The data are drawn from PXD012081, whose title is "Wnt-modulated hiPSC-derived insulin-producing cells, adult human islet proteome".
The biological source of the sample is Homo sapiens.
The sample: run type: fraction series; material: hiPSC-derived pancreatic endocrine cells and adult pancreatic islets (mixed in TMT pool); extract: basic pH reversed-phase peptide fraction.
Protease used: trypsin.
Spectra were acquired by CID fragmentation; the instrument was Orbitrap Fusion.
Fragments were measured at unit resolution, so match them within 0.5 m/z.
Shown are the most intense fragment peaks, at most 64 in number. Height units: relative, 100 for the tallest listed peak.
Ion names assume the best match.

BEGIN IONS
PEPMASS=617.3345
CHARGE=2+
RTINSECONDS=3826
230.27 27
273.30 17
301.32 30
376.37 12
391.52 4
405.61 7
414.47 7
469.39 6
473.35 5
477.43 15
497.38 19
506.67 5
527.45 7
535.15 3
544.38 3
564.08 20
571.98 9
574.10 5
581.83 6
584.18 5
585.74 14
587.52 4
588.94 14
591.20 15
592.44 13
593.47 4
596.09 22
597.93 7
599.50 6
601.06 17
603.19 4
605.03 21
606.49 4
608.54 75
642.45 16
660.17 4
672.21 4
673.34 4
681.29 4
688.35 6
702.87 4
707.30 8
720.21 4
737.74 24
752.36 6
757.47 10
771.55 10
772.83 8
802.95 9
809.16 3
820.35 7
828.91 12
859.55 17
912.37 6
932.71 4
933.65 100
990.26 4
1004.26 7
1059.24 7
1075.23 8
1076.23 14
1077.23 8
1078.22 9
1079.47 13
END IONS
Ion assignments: y8 (933.65) | b1 +(tmt)-A (301.32) | b3 +PV (497.38) | a1 (273.30) | a3 (469.39) | precursor-H2O++ (608.54)
Call: (tmt)-APVPSAC(cam)FR
Confidence: 98%
Alternatives: none found
PTMs: a TMT 6/10/11-plex tag on the N-terminus and carbamidomethylation on C7
Formula: C52[13C]4H89N14[15N]O14S
Error: +0.5 ppm
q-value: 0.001
Source protein: Vacuolar protein sorting-associated protein 54 (VPS54, Q9P1Q0)
Position in protein: 880-888
Precursor neutral mass: 1232.654 Da